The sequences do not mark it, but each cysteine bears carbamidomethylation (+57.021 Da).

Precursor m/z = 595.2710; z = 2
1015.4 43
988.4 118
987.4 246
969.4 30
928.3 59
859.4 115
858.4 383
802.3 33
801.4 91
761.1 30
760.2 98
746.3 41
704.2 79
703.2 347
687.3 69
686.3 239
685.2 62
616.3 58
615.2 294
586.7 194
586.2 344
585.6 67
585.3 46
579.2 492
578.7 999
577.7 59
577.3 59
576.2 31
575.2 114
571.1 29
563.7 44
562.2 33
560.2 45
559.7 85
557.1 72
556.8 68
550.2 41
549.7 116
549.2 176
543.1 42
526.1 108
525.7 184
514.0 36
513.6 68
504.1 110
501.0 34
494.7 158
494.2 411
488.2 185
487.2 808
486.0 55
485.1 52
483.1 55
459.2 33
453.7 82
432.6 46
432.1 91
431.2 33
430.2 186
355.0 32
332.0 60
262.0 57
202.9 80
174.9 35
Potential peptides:
1. AMEGDAQGPASR, probability 90%
PTMs: none | Chemical formula: C46H76N16O19S | Monoisotopic mass: 1188.5193 Da | Precursor mass error: +6.8 ppm | Bonds covered: 10 of 11 | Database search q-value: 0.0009 | From protein: Small ribosomal subunit protein uS3 (rpsC, B5ZYU1) | Position in protein: 219-230 | Measured neutral mass: 1188.527 Da | Stretches of unproven order: P9-A10
Fragment ions:
1015.4 43 b(11)
988.4 118 y(10) 13C
987.4 246 y(10)
969.4 30 y(10)-18
928.3 59 b(10)
859.4 115 y(9) 13C
858.4 383 y(9)
802.3 33 y(8) 13C
801.4 91 y(8)
761.1 30 b(8) 13C
760.2 98 b(8)
746.3 41 unassigned
704.2 79 b(7) 13C
703.2 347 b(7)
687.3 69 y(7) 13C
686.3 239 y(7)
685.2 62 b(7)-18
616.3 58 y(6) 13C
615.2 294 y(6)
586.7 194 unassigned
586.2 344 parent-18(2+)
585.6 67 unassigned
585.3 46 unassigned
579.2 492 unassigned
578.7 999 unassigned
577.7 59 unassigned
577.3 59 unassigned
576.2 31 b(6) 13C
575.2 114 b(6)
571.1 29 unassigned
563.7 44 unassigned
562.2 33 unassigned
560.2 45 unassigned
559.7 85 y(11)(2+)
557.1 72 b(6)-18
556.8 68 unassigned
550.2 41 unassigned
549.7 116 unassigned
549.2 176 unassigned
543.1 42 unassigned
526.1 108 unassigned
525.7 184 unassigned
514.0 36 unassigned
513.6 68 unassigned
504.1 110 b(5)
501.0 34 unassigned
494.7 158 unassigned
494.2 411 y(10)(2+)
488.2 185 y(5) 13C
487.2 808 y(5)
486.0 55 unassigned
485.1 52 unassigned
483.1 55 unassigned
459.2 33 unassigned
453.7 82 unassigned
432.6 46 unassigned
432.1 91 unassigned
431.2 33 y(4) 13C
430.2 186 y(4)
355.0 32 unassigned
332.0 60 b(3)
262.0 57 y(2)
202.9 80 b(2)
174.9 35 unassigned

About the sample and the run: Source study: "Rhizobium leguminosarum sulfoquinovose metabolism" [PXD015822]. Biological source: Rhizobium cf. leguminosarum. Proteolysis was carried out with trypsin. Setup: LTQ Orbitrap Elite, CID. Expect fragment mass errors of up to 0.5 m/z.